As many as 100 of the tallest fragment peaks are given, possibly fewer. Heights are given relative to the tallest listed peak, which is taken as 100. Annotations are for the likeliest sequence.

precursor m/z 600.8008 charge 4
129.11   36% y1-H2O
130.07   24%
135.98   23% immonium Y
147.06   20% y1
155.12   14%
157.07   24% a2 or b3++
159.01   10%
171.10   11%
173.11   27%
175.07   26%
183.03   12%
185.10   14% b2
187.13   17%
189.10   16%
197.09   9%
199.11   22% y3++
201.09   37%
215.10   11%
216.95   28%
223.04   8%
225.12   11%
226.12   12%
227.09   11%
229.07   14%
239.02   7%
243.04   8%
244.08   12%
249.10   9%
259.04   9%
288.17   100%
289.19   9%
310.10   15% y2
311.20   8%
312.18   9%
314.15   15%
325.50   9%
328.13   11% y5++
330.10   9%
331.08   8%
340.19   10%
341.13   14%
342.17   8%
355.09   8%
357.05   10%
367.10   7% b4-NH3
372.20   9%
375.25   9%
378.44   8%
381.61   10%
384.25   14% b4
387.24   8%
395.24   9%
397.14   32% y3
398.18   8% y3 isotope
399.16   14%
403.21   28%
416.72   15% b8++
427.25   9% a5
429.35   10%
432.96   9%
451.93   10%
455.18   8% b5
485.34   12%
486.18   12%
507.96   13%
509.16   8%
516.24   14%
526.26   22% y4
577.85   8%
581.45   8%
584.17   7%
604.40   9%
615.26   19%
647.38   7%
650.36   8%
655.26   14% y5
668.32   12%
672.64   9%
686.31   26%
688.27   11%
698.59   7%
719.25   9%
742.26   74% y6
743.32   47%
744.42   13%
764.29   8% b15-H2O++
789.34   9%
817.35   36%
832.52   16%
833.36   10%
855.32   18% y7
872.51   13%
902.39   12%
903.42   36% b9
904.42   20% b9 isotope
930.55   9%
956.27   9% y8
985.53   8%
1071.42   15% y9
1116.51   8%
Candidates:
1) LAKAAFDDAIAELDTLSEESYK, almost certain, 99%
Mods: none
Elemental formula: C106H166N24O39
Calculated monoisotopic mass: 2399.1744 Da
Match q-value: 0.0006

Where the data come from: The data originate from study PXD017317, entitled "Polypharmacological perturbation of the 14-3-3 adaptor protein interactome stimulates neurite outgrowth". Sample from Rattus norvegicus. Experimental condition: material: cortical neuron lysate; time: 7 days in vitro; extract: GST-14-3-3 epsilon pull-down. Protease: trypsin. Spectra were acquired on Orbitrap Fusion. The fragment scans are low resolution (about ±0.5 m/z).